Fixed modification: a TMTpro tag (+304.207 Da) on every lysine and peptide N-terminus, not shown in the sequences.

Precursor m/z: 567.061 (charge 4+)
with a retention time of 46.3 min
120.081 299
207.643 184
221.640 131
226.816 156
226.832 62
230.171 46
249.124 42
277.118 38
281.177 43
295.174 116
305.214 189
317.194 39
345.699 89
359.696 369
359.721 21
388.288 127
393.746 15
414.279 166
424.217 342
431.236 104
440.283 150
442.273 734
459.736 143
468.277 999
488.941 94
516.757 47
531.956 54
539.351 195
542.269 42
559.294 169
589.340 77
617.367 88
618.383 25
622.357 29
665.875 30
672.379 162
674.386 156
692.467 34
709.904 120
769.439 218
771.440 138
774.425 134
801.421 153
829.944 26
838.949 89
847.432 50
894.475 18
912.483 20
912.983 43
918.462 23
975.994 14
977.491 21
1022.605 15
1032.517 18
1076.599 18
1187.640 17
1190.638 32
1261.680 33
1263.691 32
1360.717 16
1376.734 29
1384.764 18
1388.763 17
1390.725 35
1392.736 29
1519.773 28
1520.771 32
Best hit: HFEEANKELQNAAR
Match confidence: 99%
Also possible: none
Modifications: only the fixed ones; Formula: C86[13C]14H159N25[15N]4O30; Theoretical neutral mass: 2264.2159 Da; Intensity explained: 59%; Cleavages seen: 11 of 13; Precursor neutral mass: 2264.215 Da; Residues the ladder does not order: A12-R14
Peak assignments: y3 (317.194), y4 (431.236), y5 (559.294), y6 (672.379), y7 (801.421), y8^2 (617.367), y9^2 (674.386), y10^2 (709.904), y11^2 (774.425), y12^2 (838.949), y13^2 (912.483), b1 (442.273), b1^2 (221.640), b2 (589.340), b2^2 (295.174), b3^2 (359.696), b4 (847.432), b4^2 (424.217), b5 (918.462), b5^2 (459.736), b6^2 (516.757), b7^3 (488.941), b8^3 (531.956), y5-NH3 (542.269), y9-NH3^2 (665.875), y12-H2O^2 (829.944), a1 (414.279), int FE-CO (249.124), int FE (277.118), imm F (120.081), tag ion (305.214)

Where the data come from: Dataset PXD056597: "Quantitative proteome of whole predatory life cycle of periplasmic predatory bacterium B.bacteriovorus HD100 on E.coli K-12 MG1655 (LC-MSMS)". Derived from Bdellovibrio bacteriovorus HD100. Experimental condition: strain: HD100 and K-12 MG1655; material: cell pellet; genotype: wild type; medium: Ca/HEPES buffer. The protease used was trypsin. Instrument used: Orbitrap Fusion Lumos.